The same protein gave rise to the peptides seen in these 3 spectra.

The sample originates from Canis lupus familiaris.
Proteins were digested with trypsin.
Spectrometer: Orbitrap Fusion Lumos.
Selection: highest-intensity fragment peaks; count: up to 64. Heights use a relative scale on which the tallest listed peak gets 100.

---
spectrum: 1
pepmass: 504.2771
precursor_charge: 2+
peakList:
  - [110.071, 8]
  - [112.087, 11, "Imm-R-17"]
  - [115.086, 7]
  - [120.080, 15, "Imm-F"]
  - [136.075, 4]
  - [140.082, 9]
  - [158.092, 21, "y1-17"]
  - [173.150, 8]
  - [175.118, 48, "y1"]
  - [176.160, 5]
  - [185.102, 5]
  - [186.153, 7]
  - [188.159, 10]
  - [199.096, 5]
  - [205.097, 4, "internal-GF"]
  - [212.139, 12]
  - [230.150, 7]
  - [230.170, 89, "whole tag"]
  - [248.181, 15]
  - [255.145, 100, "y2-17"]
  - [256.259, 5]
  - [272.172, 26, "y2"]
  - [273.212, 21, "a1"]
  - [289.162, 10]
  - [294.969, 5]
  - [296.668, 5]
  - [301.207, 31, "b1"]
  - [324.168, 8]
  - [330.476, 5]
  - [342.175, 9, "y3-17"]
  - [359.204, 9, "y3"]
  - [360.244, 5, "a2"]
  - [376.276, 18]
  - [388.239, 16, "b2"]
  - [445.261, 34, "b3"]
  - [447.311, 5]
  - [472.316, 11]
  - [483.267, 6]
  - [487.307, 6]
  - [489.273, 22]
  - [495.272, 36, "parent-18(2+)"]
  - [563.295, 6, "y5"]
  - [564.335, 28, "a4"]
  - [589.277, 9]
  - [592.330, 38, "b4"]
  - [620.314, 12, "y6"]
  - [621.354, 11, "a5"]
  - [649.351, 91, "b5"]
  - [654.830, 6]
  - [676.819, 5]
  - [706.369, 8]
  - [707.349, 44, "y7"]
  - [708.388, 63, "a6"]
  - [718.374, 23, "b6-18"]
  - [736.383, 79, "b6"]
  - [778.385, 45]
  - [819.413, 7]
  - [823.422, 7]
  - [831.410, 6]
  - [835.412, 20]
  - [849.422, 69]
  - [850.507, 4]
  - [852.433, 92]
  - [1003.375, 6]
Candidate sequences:
1. [+229.1629]-ASGFGSPR 0.99

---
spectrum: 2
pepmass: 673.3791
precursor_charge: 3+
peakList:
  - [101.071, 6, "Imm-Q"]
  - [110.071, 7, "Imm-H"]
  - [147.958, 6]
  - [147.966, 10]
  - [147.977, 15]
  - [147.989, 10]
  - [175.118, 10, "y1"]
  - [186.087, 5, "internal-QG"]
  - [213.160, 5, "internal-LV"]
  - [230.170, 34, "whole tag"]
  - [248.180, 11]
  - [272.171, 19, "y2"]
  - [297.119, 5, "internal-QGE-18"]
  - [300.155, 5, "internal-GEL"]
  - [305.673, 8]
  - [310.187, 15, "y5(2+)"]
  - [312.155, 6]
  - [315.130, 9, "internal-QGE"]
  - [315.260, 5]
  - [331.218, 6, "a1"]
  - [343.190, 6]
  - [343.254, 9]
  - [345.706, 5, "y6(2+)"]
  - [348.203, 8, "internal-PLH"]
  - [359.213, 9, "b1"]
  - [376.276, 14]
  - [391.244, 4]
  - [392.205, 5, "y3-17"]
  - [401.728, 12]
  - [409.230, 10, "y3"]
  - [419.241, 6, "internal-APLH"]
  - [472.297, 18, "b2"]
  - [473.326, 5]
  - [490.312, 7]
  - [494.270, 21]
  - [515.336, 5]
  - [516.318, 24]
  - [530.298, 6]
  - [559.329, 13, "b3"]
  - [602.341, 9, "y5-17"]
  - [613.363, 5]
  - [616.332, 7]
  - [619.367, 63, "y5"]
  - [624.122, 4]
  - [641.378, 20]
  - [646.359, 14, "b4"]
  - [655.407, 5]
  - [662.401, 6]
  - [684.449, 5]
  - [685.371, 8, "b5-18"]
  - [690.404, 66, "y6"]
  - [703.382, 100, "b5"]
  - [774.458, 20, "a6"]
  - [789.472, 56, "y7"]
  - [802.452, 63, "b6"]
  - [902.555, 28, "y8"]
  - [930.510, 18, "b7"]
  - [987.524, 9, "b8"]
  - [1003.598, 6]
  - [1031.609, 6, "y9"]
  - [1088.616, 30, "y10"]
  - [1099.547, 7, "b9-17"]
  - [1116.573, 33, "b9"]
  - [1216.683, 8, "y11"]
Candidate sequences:
1. [+229.1629]-ELSSGVQGELVAPLHPR 0.99

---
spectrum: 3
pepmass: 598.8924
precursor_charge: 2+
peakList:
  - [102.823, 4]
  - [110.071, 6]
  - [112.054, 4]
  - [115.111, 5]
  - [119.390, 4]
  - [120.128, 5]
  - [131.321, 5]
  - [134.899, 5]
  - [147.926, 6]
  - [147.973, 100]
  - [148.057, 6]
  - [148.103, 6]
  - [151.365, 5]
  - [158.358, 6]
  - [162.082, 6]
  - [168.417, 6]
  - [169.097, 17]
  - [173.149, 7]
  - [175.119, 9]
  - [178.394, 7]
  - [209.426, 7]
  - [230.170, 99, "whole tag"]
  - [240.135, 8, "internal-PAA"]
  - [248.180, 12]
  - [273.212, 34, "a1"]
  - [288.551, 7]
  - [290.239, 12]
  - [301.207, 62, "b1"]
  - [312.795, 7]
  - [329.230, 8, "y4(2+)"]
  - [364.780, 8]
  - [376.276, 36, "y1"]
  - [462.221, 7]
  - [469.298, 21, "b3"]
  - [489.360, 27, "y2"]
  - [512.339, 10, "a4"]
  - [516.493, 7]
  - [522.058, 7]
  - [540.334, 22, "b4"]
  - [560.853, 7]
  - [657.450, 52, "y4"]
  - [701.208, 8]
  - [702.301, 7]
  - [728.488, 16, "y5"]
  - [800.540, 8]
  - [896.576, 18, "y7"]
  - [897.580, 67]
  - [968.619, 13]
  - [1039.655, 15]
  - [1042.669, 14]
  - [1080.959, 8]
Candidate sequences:
1. [+229.1629]-APAAPALK[+229.1629] 0.98

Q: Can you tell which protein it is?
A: Pleckstrin homology and RhoGEF domain containing G3 (PLEKHG3, A0A8P0T076).

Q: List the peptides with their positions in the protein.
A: APAAPALK (103-110), ASGFGSPR (805-812), ELSSGVQGELVAPLHPR (1069-1085).

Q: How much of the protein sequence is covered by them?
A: The protein has 1394 residues and they cover 33 of them (2%).